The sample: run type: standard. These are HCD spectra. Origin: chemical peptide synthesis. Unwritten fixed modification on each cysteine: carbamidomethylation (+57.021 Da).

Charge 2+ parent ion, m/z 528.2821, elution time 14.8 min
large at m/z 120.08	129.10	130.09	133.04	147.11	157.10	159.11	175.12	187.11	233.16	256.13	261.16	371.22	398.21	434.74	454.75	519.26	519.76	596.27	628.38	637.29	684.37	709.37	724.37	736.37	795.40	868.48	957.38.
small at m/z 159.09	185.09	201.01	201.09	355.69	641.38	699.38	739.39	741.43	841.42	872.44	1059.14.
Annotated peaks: 147.11: y1 +K, 596.27: y5, 724.37: y6 +K, 795.40: y7 +A, 398.21: y7^2, 454.75: y8^2 +L, 261.16: b2 +FL, 129.10: y1-H2O, 130.09: y1-NH3, 233.16: a2, 120.08: immonium F, 133.04: immonium C(cam)
Shortlist:
1. FLAKTCSTK (0.99)
Molecular formula: C46H78N12O14S
Calculated mass: 1054.5481 Da
Precursor error: +1.4 ppm
Neutral mass: 1054.550 Da